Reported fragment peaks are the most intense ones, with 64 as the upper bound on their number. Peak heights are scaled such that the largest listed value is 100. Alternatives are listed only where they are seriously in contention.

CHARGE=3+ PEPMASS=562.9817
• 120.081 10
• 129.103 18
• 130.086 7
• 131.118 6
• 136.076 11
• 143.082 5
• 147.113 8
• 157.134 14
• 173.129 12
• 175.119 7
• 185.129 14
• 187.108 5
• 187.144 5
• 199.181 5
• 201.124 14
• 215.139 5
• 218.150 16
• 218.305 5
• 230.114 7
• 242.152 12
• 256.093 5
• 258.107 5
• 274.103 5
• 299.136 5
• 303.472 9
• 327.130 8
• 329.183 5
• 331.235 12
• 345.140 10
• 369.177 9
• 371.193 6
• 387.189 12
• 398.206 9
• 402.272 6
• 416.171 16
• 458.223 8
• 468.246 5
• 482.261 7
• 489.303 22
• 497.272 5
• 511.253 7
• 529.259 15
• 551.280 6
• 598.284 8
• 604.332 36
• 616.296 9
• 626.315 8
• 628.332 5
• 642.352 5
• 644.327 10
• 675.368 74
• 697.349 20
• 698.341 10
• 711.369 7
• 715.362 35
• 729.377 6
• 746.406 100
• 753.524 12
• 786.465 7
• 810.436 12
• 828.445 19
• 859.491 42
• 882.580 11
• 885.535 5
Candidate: VTQSVEAILAADSAIAK (prob. 0.99)
Matched intensity: 72%; From protein: Ubiquitin carboxyl-terminal hydrolase (Usp5, Q9VZU7); Order not fixed by the main ion series: V1-T2, S4-E6
Labelled peaks:
| m/z | ion |
|---|---|
| 147.113 | y1 +K |
| 218.150 | y2 +A |
| 331.235 | y3 +I |
| 402.272 | y4 +A |
| 489.303 | y5 +S |
| 604.332 | y6 +D |
| 675.368 | y7 +A |
| 746.406 | y8 +A |
| 859.491 | y9 +L |
| 201.124 | b2 +VT |
| 329.183 | b3 +Q |
| 644.327 | b6 +SVE |
| 715.362 | b7 +A |
| 828.445 | b8 +I |
| 129.103 | y1-H2O |
| 130.086 | y1-NH3 |
| 729.377 | y8-NH3 |
| 398.206 | b4-H2O |
| 497.272 | b5-H2O |
| 626.315 | b6-H2O |
| 697.349 | b7-H2O |
| 698.341 | b7-NH3 |
| 810.436 | b8-H2O |
| 173.129 | a2 |
| 143.082 | internal-AA |
| 157.134 | internal-AI-CO |
| 185.129 | internal-AI |
| 187.108 | internal-SV |
| 230.114 | internal-TQ |
| 256.093 | internal-ADS-H2O |
| 258.107 | internal-AAD |
| 274.103 | internal-ADS |
| 345.140 | internal-AADS |
| 371.193 | internal-LAAD |
| 387.189 | internal-SVEA |

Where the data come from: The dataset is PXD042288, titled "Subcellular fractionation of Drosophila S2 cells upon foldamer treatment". Organism: Drosophila melanogaster. The study examines how synthetic foldamers that mimic double-stranded DNA affect the chromatin-bound proteome, with a focus on interference with the origin recognition complex. Drosophila cells were grown with 10 µM foldamer or without foldamer for 48 h, then separated into subcellular fractions for proteomic comparison. Sample details: material: cultured cells; medium: Schneider's Drosophila medium; time: 48 h. The sample was digested using trypsin. The peptide ions were fragmented by HCD; the mass spectrometer was Q Exactive HF.